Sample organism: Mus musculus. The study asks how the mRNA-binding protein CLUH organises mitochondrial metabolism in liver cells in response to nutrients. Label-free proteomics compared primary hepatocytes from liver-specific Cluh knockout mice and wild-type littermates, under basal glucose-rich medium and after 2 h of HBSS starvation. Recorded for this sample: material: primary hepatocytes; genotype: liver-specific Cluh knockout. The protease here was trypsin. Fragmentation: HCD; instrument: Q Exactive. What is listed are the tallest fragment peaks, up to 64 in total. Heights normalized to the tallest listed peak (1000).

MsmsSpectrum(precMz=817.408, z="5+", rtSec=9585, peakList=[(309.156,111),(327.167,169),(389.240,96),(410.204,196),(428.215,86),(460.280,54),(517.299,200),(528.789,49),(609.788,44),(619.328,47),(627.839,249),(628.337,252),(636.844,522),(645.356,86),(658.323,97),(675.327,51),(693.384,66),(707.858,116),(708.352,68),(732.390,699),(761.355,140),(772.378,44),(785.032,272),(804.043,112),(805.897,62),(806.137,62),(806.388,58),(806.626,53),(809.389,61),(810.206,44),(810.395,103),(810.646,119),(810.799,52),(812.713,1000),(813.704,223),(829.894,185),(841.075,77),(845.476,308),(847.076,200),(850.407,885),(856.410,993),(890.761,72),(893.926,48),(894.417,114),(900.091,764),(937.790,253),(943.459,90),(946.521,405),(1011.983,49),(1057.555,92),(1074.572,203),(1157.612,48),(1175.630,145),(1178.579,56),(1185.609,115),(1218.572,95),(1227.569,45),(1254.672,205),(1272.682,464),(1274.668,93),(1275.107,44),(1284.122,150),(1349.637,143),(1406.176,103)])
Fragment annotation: -
Candidate peptides: no reliable match
Precursor neutral mass: 4082.004 Da